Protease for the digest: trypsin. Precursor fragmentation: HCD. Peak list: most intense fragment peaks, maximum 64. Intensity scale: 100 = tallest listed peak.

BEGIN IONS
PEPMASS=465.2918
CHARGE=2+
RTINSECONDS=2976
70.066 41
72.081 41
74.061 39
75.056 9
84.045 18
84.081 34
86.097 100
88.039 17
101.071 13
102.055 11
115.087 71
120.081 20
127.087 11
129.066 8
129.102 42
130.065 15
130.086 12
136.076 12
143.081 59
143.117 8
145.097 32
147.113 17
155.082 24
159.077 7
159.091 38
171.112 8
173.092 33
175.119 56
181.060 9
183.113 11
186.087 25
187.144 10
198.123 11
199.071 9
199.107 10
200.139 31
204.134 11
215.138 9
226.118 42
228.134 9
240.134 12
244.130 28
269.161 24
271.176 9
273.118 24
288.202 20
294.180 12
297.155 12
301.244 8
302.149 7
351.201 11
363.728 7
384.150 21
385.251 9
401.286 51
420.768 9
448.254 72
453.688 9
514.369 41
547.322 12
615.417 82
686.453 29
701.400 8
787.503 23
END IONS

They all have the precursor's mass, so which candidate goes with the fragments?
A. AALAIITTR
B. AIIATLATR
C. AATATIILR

Option C, AATATIILR.

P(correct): 99%
Annotated peaks: 74.061 -> immonium T | 86.097 -> immonium L/I | 115.087 -> a2 | 143.081 -> b2 | 145.097 -> internal AT-CO | 155.082 -> internal AT-H2O | 173.092 -> internal AT | 175.119 -> y1 | 187.144 -> internal TI-CO | 215.138 -> internal TI | 226.118 -> b3-H2O | 244.130 -> b3 | 271.176 -> y2-NH3 | 288.202 -> y2 | 297.155 -> b4-H2O | 385.251 -> y7-H2O²⁺ | 401.286 -> y3 | 420.768 -> y8-H2O²⁺ | 514.369 -> y4 | 615.417 -> y5 | 686.453 -> y6 | 787.503 -> y7